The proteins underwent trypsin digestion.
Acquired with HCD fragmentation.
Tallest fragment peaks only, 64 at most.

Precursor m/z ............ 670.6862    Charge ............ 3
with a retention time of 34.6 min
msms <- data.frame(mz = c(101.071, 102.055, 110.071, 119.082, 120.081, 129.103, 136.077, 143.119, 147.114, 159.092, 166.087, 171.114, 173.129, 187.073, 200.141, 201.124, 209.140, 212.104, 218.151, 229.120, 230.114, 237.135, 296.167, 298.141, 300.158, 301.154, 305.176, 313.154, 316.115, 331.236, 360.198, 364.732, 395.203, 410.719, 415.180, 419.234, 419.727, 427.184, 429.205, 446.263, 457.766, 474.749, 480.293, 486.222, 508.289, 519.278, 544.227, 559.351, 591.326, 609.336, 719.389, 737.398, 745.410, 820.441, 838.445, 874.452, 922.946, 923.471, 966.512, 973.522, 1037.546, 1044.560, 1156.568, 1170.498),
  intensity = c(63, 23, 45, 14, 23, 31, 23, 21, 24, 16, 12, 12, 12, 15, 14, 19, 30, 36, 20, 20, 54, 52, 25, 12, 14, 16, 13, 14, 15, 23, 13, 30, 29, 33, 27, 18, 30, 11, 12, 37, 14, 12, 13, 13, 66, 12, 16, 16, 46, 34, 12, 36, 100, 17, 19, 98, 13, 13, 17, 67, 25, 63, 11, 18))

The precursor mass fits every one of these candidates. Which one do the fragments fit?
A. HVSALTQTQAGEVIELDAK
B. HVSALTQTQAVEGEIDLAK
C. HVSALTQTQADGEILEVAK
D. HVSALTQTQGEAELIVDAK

B fits best. Matched ions (b and y): 16 for A, 20 for B, 17 for C and 12 for D.

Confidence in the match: 0.99
Explained peaks: {"imm Q": 101.071, "imm E": 102.055, "imm H": 110.071, "y1-H2O": 129.103, "internal AV-CO": 143.119, "y1": 147.114, "internal AV": 171.114, "internal EG": 187.073, "y2-H2O": 200.141, "y2-NH3": 201.124, "a2": 209.140, "internal TQ-H2O": 212.104, "y2": 218.151, "internal VE": 229.120, "internal TQ": 230.114, "b2": 237.135, "a3": 296.167, "internal AVE": 300.158, "internal TQA": 301.154, "b6++": 305.176, "internal EGE": 316.115, "y3": 331.236, "b7-H2O++": 360.198, "b4": 395.203, "b8-H2O++": 410.719, "b8++": 419.727, "y4": 446.263, "b9-H2O++": 474.749, "a5": 480.293, "b5": 508.289, "b10++": 519.278, "y5": 559.351, "b6-H2O": 591.326, "b6": 609.336, "b7-H2O": 719.389, "b7": 737.398, "y7": 745.410, "b8-H2O": 820.441, "b8": 838.445, "y8": 874.452, "b18-H2O++": 923.471, "b9": 966.512, "y9": 973.522, "b10": 1037.546, "y10": 1044.560}